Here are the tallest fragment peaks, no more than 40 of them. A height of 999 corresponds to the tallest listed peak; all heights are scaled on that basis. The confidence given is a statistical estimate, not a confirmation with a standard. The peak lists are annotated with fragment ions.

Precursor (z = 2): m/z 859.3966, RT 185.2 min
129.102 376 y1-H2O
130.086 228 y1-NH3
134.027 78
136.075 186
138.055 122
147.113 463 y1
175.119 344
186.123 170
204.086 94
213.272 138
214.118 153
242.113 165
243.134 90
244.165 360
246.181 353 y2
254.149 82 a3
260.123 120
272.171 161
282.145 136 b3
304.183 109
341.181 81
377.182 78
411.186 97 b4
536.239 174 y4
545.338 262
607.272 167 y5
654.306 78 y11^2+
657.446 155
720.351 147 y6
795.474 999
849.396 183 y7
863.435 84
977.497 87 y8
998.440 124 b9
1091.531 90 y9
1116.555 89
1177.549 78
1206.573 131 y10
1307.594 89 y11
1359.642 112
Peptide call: (pyro)-QGLETDNKELAC(cm)EVK
Conf.: highly likely, 90%
Modified residues: cyclisation to pyroglutamate on the N-terminus and carboxymethylation on C12
Elemental formula: C71H116N18O29S
Share of listed intensity explained: 42%
Bonds covered: 11 of 14
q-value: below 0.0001

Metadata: Species listed for the study: Callithrix jacchus and Mus musculus. The sample: health: normal; time: adult; extract: postsynaptic density fraction. Protein digestion was performed with trypsin. The mass spectrometer used was Q Exactive HF-X, with HCD as the fragmentation method.